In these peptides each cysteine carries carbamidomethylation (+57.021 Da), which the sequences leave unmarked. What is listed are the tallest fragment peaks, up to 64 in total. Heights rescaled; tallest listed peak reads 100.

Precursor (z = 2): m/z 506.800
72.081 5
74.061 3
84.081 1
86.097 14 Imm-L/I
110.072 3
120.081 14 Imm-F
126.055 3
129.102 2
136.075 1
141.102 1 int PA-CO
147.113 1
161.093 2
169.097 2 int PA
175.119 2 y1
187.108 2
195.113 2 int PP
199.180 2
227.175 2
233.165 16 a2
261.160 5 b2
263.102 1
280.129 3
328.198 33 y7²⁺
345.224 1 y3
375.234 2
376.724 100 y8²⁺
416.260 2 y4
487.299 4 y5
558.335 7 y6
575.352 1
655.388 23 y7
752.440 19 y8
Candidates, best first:
1. LFPPAAAIGR (prob. 99%)
Formula: C48H77N13O11; Calculated mass: 1011.5866 Da; Intensity explained: 88%; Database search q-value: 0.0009; Measured neutral mass: 1011.585 Da; Stretches of unproven order: L1-F2, I8-G9

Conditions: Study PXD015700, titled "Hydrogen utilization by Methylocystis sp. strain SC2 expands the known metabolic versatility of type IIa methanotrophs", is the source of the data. This sample is of Methylocystis hydrogenophila origin. Sample details: strain: SC2; material: cells. Peptides were produced with trypsin as the protease. Instrument | Q Exactive.